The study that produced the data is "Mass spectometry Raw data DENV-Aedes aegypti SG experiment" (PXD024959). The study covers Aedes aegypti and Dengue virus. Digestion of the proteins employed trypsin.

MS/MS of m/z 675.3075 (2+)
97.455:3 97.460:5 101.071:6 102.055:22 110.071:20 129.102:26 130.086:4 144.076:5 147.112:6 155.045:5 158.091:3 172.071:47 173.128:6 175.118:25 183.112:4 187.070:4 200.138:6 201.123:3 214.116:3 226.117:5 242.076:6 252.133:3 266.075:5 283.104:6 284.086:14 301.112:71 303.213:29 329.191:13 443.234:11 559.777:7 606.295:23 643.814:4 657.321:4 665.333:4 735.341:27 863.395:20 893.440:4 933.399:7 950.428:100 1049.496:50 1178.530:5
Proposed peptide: NGEVSQEYNGPR
Confidence: almost certain, 99%
Mods: none | Molecular formula: C55H84N18O22 | Monoisotopic mass: 1348.6008 Da | Bond coverage: 9 of 11 | Order taken from the database: N1-G2, G10-P11
Matched peaks:
97.455 3 n/a
97.460 5 n/a
101.071 6 immonium Q
102.055 22 immonium E
110.071 20 n/a
129.102 26 n/a
130.086 4 n/a
144.076 5 a2
147.112 6 n/a
155.045 5 b2-17
158.091 3 y1-17
172.071 47 b2
173.128 6 n/a
175.118 25 y1
183.112 4 n/a
187.070 4 int. GE
200.138 6 n/a
201.123 3 n/a
214.116 3 n/a
226.117 5 n/a
242.076 6 n/a
252.133 3 n/a
266.075 5 n/a
283.104 6 b3-18
284.086 14 b3-17
301.112 71 b3
303.213 29 n/a
329.191 13 y3
443.234 11 y4
559.777 7 n/a
606.295 23 y5
643.814 4 n/a
657.321 4 n/a
665.333 4 n/a
735.341 27 y6
863.395 20 y7
893.440 4 n/a
933.399 7 y8-17
950.428 100 y8
1049.496 50 y9
1178.530 5 y10